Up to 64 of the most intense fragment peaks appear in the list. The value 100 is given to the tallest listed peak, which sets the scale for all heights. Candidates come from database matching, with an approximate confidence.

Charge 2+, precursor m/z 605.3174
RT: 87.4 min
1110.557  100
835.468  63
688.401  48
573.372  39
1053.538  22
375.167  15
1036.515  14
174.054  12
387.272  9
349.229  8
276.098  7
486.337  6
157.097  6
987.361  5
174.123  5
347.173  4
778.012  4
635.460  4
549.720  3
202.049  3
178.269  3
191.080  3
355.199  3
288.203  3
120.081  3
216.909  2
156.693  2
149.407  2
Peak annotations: imm. F = 120.081, b2 = 157.097, int. GW(+31.99) = 276.098, y2 = 288.203, a3 = 347.173, b3 = 375.167, y3 = 387.272, y4 = 486.337, y5 = 573.372, y6 = 688.401, y7 = 835.468, y8-NH3 = 1036.515, y8 = 1053.538, y9 = 1110.557
Peptide: VGW(+31.99)FDSVVLR
Match confidence: 0.90
Could also be: none found
Error: +1.1 ppm | Explained intensity: 85% | From protein: Adenylosuccinate synthetase (purA, P65884) | Residues the ladder does not order: L9-R10

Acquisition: Sample from Staphylococcus aureus. Proteins were digested with trypsin. Instrument used: Orbitrap Fusion Lumos.